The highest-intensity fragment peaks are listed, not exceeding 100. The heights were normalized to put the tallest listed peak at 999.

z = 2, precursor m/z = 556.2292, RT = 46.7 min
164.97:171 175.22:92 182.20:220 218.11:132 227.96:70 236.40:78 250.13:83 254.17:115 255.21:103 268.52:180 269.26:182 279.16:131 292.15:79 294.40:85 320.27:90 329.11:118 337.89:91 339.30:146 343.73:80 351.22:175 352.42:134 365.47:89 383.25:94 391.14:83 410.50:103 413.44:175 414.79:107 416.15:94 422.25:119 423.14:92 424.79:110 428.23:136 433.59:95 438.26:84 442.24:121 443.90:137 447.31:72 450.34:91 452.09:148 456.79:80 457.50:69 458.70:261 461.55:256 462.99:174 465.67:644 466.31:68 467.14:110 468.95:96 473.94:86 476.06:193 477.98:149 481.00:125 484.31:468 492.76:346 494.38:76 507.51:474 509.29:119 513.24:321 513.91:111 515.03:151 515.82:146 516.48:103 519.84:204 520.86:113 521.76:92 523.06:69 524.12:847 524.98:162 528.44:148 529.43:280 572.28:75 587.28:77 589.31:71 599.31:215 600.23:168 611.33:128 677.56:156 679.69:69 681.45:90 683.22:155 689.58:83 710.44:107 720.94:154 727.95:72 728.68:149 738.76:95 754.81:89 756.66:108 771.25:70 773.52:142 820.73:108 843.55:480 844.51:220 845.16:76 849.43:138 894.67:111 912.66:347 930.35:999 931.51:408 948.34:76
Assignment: RPETDEDSY
Probability: 0.99
Alternatives: none
Modifications: none | Monoisotopic mass: 1110.4465 Da | Mass error: -2.4 ppm | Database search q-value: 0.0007 | Precursor neutral mass: 1110.444 Da | Order not fixed by the main ion series: R1-P2, E6-D7
Fragment annotation: y1 (182.20), y2 (269.26), y4 (513.24), b2 (254.17), b3 (383.25), b4 (484.31), b5 (599.31), b7 (843.55), b8 (930.35), b8^2 (465.67), b2-H2O (236.40), b4-H2O (466.31), b6-H2O (710.44), b7 iso1 (844.51), b8 iso1 (931.51)

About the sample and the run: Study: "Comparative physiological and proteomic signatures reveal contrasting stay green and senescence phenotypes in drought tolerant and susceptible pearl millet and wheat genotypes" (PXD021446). The study covers Triticum aestivum and [Pennisetum] glaucum subsp. monodii. Sample details: extract: total protein, SDS-PAGE pre-fractionated, in-gel tryptic digest. Protease for the digest: trypsin. MS2 spectra: CID, acquired on LTQ Orbitrap Elite. The fragment scans are low resolution (about ±0.5 m/z).